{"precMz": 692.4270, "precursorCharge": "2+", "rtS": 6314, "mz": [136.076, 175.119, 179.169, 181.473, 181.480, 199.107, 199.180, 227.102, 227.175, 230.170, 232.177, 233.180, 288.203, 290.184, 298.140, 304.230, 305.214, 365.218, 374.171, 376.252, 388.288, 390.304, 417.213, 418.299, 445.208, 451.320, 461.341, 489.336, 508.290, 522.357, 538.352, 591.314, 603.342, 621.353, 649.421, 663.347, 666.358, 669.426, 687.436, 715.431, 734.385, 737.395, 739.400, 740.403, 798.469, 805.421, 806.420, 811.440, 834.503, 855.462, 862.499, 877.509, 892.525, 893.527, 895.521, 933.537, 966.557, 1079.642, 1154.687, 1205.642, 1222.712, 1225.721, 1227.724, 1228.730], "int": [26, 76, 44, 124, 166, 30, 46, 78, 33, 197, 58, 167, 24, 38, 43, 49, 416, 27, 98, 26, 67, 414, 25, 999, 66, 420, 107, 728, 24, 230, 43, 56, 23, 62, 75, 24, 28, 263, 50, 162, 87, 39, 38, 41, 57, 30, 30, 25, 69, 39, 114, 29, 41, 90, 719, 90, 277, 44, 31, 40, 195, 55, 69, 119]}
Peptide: [TMTpro]-LAPEFAK[TMTpro]
Confidence in the match: 0.99
Modified residues: a TMTpro tag on the N-terminus and a TMTpro tag on K7
Elemental formula: C53[13C]14H108N10[15N]4O16
Bond coverage: 6 of 6
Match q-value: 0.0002
Neutral mass: 1382.839 Da
Order not shown by the fragments: none
Labelled peaks: 451.320 = y(1), 522.357 = y(2), 669.426 = y(3), 798.469 = y(4), 895.521 = y(5), 966.557 = y(6), 418.299 = b(1), 489.336 = b(2), 715.431 = b(4), 862.499 = b(5), 933.537 = b(6), 877.509 = y(5)-H2O, 390.304 = a(1), 461.341 = a(2), 687.436 = a(4), 834.503 = a(5), 199.107 = internal PE-CO, 227.102 = internal PE, 298.140 = internal APE, 374.171 = internal PEF, 445.208 = internal APEF, 305.214 = tag ion

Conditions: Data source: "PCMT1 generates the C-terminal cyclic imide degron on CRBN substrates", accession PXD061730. Organisms in this study: Homo sapiens and Mus musculus. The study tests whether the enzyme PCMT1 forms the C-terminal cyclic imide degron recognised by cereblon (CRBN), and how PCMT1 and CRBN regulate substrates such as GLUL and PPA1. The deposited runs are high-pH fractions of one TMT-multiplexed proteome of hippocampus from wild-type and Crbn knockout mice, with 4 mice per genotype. Sample details: run type: fraction series; material: hippocampus; tmt channels: wild type and Crbn knockout mice (4 each); fraction: 14. Digestion: trypsin. Instrument used: Orbitrap Eclipse. Fragmentation used: HCD.